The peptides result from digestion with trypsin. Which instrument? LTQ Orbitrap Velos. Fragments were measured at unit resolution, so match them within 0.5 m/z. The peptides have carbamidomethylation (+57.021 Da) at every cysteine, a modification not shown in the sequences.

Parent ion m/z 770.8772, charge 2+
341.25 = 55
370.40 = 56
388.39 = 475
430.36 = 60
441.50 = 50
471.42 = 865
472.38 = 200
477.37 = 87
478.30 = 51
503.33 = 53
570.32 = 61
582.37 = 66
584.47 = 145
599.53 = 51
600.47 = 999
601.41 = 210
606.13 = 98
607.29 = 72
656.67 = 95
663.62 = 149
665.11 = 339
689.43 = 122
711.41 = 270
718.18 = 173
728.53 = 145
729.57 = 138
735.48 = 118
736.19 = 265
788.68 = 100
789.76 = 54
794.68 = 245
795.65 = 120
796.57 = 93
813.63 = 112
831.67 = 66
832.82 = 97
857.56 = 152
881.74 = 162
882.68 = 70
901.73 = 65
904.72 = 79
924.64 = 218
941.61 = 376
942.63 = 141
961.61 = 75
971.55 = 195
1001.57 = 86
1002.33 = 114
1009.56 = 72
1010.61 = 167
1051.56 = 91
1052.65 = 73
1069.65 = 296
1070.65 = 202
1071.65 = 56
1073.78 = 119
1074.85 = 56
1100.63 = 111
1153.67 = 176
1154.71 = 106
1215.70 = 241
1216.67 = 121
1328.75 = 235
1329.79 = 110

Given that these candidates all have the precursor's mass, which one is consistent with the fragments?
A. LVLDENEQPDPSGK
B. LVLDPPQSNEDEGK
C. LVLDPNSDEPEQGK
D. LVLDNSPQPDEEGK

A. Number of matched b and y ions: 15 for A, 5 for B, 5 for C and 5 for D.

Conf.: confident
Peak annotations: y4-H2O (370.40); y4 (388.39); b4 (441.50); y5 (503.33); b5 (570.32); y6-H2O (582.37); y11-H2O^2 (599.53); y6 (600.47); y6+i (601.41); y12^2 (665.11); y7 (728.53); b7 (813.63); y8 (857.56); b8-NH3 (924.64); b8 (941.61); b8+i (942.63); y9 (971.55); a9 (1010.61); y10 (1100.63); b10 (1153.67); b10+i (1154.71); y11 (1215.70); y11+i (1216.67); y12 (1328.75); y12+i (1329.79)